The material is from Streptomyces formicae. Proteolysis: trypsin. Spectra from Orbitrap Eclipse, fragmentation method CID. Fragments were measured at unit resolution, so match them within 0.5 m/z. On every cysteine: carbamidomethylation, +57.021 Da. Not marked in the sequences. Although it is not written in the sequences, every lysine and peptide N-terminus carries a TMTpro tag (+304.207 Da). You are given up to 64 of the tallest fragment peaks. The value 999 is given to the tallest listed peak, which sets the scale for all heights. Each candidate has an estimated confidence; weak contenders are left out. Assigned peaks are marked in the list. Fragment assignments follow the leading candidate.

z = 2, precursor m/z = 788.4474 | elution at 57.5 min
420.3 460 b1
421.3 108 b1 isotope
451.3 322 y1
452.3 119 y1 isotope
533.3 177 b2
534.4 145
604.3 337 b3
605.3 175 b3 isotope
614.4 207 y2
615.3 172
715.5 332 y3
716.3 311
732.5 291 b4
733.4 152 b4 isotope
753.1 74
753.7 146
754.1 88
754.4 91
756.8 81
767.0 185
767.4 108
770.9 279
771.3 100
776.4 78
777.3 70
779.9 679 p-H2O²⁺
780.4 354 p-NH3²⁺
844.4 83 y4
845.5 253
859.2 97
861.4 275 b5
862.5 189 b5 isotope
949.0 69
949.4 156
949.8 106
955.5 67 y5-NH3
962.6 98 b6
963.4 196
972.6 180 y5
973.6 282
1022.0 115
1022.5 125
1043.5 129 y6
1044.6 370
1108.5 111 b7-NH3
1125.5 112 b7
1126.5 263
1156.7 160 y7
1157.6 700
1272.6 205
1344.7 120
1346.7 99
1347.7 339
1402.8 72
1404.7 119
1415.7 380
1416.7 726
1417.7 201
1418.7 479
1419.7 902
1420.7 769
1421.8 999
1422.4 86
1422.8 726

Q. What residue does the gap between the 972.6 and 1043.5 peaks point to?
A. Taking the difference yields 70.9, in agreement with alanine (A), residue mass 71.0.

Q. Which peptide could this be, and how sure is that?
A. DLAQETYK [99%]

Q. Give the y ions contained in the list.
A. y1, y2, y3, y4, y5, y6 and y7.

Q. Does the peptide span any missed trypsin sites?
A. None were missed.

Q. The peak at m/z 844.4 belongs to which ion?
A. Peak at m/z 844.4, assigned y4: the last 4 residues (ETYK), charge 1+.